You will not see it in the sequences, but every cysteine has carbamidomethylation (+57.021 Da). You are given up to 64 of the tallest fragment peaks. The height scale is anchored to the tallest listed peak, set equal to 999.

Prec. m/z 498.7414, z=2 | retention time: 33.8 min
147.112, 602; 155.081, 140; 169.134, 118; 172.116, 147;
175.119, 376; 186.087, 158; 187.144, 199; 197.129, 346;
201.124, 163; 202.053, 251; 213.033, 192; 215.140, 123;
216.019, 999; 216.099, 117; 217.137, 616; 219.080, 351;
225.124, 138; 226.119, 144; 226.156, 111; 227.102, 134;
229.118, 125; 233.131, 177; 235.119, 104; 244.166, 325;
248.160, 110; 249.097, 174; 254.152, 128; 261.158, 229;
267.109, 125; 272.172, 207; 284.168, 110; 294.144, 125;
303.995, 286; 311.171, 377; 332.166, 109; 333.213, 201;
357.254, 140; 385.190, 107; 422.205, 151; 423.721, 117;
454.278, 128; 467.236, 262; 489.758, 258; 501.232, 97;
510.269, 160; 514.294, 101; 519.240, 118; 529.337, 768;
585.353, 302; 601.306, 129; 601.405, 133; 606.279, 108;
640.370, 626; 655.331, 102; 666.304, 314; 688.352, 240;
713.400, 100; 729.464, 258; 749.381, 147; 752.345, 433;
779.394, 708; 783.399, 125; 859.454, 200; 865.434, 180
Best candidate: MLSEIM(ox)EK
Match probability: 90%
Mods: oxidation on M6 | Molecular formula: C41H73N9O15S2 | Calculated mass: 995.4668 Da | Error: +1.5 ppm | Explained intensity: 15% | Protein: Adenylate kinase isoenzyme 1 (AK1, P00570) | Position in protein: 56-63 | Measured neutral mass: 995.468 Da
Matched peaks:
147.112	y1
217.137	a2
332.166	b3
519.240	y4-NH3
688.352	y6-CH4SO
752.345	y6
865.434	y7

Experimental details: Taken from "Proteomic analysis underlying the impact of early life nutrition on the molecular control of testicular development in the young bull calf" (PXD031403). The sample was obtained from Bos taurus. Recorded for this sample: material: testes parenchyma. Protease for the digest: trypsin. Setup: Q Exactive, HCD.